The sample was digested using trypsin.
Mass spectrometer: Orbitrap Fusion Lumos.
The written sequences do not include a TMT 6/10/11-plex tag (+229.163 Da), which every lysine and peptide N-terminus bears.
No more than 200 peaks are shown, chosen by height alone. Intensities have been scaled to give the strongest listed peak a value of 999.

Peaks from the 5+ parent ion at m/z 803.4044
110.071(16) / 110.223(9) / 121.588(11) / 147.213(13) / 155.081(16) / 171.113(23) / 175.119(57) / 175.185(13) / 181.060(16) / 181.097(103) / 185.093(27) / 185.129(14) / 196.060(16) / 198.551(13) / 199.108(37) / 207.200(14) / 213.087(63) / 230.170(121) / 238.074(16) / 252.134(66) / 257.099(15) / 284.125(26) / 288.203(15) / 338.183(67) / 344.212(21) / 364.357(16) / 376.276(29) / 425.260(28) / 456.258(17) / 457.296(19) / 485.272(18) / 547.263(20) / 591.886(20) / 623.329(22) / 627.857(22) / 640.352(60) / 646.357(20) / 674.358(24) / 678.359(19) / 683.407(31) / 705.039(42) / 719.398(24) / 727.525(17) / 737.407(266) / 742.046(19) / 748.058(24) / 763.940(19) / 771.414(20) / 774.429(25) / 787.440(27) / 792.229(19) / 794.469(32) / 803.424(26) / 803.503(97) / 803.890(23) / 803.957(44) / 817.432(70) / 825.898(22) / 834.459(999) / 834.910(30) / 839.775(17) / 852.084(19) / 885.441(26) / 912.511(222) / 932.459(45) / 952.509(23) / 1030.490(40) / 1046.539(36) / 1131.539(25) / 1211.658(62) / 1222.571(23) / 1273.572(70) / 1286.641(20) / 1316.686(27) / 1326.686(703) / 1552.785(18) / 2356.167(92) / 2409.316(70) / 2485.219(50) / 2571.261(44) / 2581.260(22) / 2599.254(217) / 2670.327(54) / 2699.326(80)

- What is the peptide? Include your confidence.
  NLSRPDGLEDPEDSKEDENVPTAPDPPSQHLR
Conf.: 99%

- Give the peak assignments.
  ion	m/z
y1	175.119
y2	288.203
y3	425.260
y5	640.352
y6	737.407
y7	834.459
y9	1046.539
b1	344.212
b2	457.296
b6	912.511
b7^2	485.272
b9	1211.658
b10	1326.686
b12	1552.785
b17	2356.167
b18	2485.219
b19	2599.254
b21^3	932.459
y5-17	623.329
y6-18	719.398
y7-17	817.432
b4-17	683.407
b7-17	952.509
b13-17^2	825.898
b19-18	2581.260
a19	2571.261
internal GL	171.113
internal PT-18	181.097
internal PS	185.093
internal PT	199.108
internal PD	213.087
internal APD	284.125
internal PPSQH	547.263
immonium H	110.071
intact tag	230.170

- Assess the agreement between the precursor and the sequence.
  Theory gives m/z 803.4036; the error is then +1.0 ppm.

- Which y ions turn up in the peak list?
  y1, y2, y3, y5, y6, y7 and y9.

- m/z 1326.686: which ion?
  mz=1326.686; ion=b10; description=the first 10 residues (NLSRPDGLED), charge 1+